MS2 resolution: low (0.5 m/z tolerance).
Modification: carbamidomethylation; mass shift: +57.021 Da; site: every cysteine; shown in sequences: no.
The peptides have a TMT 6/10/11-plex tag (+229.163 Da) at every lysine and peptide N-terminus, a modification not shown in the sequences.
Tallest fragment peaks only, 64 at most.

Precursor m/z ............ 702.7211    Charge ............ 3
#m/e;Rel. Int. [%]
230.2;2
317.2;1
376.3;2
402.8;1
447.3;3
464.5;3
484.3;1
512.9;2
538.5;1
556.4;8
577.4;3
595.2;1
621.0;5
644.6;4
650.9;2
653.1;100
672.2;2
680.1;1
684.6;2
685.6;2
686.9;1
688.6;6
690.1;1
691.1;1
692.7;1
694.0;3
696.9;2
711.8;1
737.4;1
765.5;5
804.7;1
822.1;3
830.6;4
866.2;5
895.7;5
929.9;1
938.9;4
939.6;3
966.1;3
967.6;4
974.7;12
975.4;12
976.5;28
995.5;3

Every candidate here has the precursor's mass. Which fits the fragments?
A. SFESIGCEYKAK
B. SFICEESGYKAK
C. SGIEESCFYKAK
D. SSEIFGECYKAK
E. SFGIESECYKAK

Option B. The number of matched b and y ions is 13 for A, 20 for B, 10 for C, 10 for D and 13 for E.

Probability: 0.99
Interpreted peaks:
y6^2+ 556.4
y9^2+ 765.5
y7^2+ 621.0
y11^2+ 895.7
y4 967.6
b10^2+ 830.6
b3 577.4
y2 447.3
b6 995.5
p-H2O^3+ 696.9
y5^2+ 512.9